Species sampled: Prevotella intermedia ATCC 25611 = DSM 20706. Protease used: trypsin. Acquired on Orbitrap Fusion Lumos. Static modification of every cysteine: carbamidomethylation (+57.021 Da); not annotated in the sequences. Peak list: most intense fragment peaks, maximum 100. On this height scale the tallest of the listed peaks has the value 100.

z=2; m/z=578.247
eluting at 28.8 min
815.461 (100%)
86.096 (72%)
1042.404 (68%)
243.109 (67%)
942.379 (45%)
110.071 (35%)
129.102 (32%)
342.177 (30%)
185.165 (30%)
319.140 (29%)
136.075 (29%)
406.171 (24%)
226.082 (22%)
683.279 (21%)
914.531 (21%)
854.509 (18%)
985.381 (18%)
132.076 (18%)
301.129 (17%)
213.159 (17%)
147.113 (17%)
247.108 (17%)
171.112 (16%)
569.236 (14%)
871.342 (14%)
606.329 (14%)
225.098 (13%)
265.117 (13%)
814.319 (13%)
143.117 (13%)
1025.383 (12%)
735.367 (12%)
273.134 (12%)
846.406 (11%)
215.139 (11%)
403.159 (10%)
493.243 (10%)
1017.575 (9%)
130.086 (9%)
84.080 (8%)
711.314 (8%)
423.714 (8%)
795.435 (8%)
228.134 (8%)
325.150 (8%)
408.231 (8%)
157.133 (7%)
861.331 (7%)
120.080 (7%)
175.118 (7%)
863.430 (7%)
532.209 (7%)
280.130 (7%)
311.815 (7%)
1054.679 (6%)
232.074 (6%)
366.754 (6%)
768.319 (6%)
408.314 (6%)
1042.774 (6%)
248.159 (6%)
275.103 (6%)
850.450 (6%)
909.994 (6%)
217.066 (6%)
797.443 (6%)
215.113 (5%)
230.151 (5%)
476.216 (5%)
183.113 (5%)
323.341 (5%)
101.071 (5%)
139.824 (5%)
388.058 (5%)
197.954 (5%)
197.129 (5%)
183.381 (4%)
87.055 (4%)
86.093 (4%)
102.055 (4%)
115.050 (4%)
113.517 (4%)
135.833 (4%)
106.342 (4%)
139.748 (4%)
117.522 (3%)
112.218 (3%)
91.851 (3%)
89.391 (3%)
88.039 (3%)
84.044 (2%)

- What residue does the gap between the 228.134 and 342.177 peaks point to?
  Measured gap 114.043 versus residue mass 114.043: a match to asparagine (N).

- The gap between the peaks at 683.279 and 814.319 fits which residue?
  Observed 131.040, residue mass 131.040, matched to methionine (M).

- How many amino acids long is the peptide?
  The peptide is 10 residues long.

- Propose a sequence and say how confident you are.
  {"IGGNMNYSHY": "99%"}

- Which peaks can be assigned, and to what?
  319.140 [y2], 406.171 [y3], 569.236 [y4], 683.279 [y5], 814.319 [y6], 985.381 [y8], 1042.404 [y9], 171.112 [b2], 228.134 [b3], 342.177 [b4], 301.129 [y2-H2O], 1025.383 [y9-NH3], 325.150 [b4-NH3], 143.117 [a2], 86.096 [Imm-L/I], 87.055 [Imm-N], 110.071 [Imm-H], 136.075 [Imm-Y]

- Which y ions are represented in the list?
  y2, y3, y4, y5, y6, y8 and y9.

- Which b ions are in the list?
  b2, b3 and b4.